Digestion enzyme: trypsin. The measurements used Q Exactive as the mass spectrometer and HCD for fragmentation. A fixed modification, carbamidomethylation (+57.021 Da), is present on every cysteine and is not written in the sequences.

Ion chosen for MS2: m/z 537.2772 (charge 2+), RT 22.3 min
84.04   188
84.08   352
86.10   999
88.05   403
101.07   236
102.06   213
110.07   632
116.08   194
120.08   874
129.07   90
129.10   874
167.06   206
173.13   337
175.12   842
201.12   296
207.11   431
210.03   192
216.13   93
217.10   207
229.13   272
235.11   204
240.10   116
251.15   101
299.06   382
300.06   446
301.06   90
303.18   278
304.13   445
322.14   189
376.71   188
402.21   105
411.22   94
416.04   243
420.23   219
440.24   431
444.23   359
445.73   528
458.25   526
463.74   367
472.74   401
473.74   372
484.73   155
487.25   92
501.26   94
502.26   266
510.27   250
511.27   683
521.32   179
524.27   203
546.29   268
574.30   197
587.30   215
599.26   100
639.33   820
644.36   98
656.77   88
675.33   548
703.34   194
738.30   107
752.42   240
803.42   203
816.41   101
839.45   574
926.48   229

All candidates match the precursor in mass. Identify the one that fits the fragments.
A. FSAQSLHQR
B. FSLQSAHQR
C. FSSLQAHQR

C, which is FSSLQAHQR. Looking at matched b and y ions, we get 8 for A, 9 for B and 13 for C.

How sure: very high, 99%
Annotated peaks:
84.04,Q-NH3 immonium
86.10,L/I immonium
101.07,Q immonium
110.07,H immonium
120.08,F immonium
173.13,internal SL-CO
175.12,y1
201.12,internal SL
207.11,a2
217.10,b2-H2O
235.11,b2
303.18,y2
304.13,b3-H2O
322.14,b3
376.71,y6 2+
411.22,y7-H2O 2+
420.23,y7 2+
440.24,y3
463.74,y8 2+
511.27,y4
639.33,y5
752.42,y6
839.45,y7
926.48,y8